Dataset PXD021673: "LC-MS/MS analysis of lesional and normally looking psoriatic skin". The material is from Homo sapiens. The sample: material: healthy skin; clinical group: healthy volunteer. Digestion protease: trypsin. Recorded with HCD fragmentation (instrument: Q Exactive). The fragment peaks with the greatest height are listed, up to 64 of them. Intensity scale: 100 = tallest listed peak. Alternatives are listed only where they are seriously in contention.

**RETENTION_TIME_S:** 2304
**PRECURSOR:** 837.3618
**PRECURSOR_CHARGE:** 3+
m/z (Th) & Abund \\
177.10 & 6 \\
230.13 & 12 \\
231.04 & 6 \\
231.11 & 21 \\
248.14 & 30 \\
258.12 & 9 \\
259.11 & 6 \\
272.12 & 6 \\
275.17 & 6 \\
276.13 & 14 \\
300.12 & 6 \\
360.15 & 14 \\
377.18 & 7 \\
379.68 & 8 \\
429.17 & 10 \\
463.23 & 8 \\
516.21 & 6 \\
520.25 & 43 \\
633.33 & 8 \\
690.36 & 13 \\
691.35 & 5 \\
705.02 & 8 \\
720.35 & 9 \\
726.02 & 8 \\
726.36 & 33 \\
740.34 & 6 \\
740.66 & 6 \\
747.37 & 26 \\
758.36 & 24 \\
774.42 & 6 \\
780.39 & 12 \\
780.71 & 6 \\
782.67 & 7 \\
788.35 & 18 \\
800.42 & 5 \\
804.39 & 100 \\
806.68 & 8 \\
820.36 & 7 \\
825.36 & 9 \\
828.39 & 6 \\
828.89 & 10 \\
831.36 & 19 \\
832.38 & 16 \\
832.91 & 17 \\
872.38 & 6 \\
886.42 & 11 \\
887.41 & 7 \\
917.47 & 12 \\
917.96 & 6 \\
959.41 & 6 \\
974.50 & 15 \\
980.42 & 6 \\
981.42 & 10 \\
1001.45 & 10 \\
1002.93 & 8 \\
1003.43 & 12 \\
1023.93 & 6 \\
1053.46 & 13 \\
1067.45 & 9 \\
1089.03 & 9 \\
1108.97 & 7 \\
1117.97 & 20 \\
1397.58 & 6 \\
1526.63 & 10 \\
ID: QFTSSSSMKGSC(gsh)GIGGGIGGGSSR - probable
Modified residues: glutathionylation on C12; Chemical formula: C97H160N32O40S3; Calculated monoisotopic mass: 2509.0632 Da; Precursor mass error: +0.2 ppm; Observed mass: 2509.064 Da; Order not fixed by the main ion series: Q1-F2, S6-K9, G10-C12, G20-R24
Ions assigned: y5 463.23, y6 520.25, y7 633.33, y9 747.37, y10 804.39, y11 917.47, y12 974.50, y15 1526.63, y19²⁺ 980.42, y20²⁺ 1023.93, y21²⁺ 1067.45, y22²⁺ 1117.97, b2 276.13, b3 377.18, y22-H2O²⁺ 1108.97, b2-H2O 258.12, b2-NH3 259.11, b3-NH3 360.15, a2 248.14, precursor-H2O³⁺ 831.36